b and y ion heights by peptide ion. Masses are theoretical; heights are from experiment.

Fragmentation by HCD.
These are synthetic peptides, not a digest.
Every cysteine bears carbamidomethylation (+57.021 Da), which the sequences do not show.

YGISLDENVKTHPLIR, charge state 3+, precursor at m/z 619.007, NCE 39
	175.119 535 = y1+
	221.092 533 = b2+
	288.203 95 = y2+
	318.203 27 = y5++
	334.176 41 = b3+
	401.287 49 = y3+
	421.208 39 = b4+
	432.774 112 = y7++
	482.309 102 = y8++
	498.340 999 = y4+
	539.330 99 = y9++
	603.851 129 = y10++
	635.399 517 = y5+
	661.365 132 = y11++
	717.907 91 = y12++
	736.446 901 = y6+
	761.423 205 = y13++
	846.476 55 = y15++
	864.541 776 = y7+
	963.610 195 = y8+
	991.473 22 = b9+
	1077.653 163 = y9+
	1206.695 86 = y10+
	1321.722 143 = y11+

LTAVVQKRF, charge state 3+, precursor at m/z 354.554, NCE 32
	166.086 34 = y1+
	215.139 35 = b2+
	289.674 17 = y4++
	322.187 97 = y2+
	339.208 151 = y5++
	388.742 129 = y6++
	424.261 95 = y7++
	450.282 229 = y3+
	474.785 49 = y8++
	578.341 673 = y4+
	677.409 999 = y5+
	776.478 446 = y6+
	847.515 74 = y7+

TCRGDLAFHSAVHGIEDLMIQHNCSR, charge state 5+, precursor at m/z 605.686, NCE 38
	175.119 907 = y1+
	225.099 120 = y5+++
	262.151 141 = y2+
	295.621 80 = b5++
	337.145 345 = y5++
	352.163 36 = b6++
	387.682 39 = b7++
	401.175 78 = y6++
	418.187 68 = b3+
	422.182 258 = y3+
	425.197 43 = y10+++
	457.717 77 = y7++
	484.898 173 = b13+++
	503.905 229 = b14+++
	523.237 176 = y8++
	529.745 323 = b9++
	536.225 878 = y4+
	570.600 46 = y14+++
	573.261 364 = b10++
	579.779 75 = y9++
	584.614 93 = b16+++
	590.235 722 = b5+
	608.780 438 = b11++
	622.957 602 = b17+++
	637.292 91 = y10++
	658.314 481 = b12++
	673.283 999 = y5+
	701.814 84 = y11++
	703.319 351 = b6+
	704.331 111 = b19+++
	726.844 75 = b13++
	755.354 172 = b14++
	758.356 49 = y12++
	774.356 536 = b7+
	786.867 81 = y13++
	801.342 754 = y6+
	855.396 86 = y14++
	914.426 391 = y7+
	921.425 436 = b8+
	933.931 250 = b17++
	990.473 55 = b18++
	1045.467 163 = y8+
	1315.621 54 = b12+
	1402.620 54 = y11+

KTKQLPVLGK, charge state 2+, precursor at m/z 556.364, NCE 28
	147.113 316 = y1+
	204.134 908 = y2+
	230.150 269 = b2+
	317.218 517 = y3+
	358.245 148 = b3+
	398.258 68 = b7++
	416.287 56 = y4+
	441.792 258 = y8++
	454.800 119 = b8++
	483.311 135 = b9++
	486.303 85 = b4+
	492.316 464 = y9++
	513.340 637 = y5+
	599.388 312 = b5+
	626.424 366 = y6+
	754.482 382 = y7+
	795.509 409 = b7+
	882.577 580 = y8+
	908.593 705 = b8+
	965.614 374 = b9+
	983.625 999 = y9+

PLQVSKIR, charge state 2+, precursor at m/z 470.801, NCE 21
	175.119 92 = y1+
	211.144 366 = b2+
	339.203 375 = b3+
	365.732 445 = y6++
	422.274 301 = y7++
	438.271 186 = b4+
	503.330 313 = y4+
	602.398 493 = y5+
	730.457 999 = y6+
	766.482 66 = b7+
	843.541 79 = y7+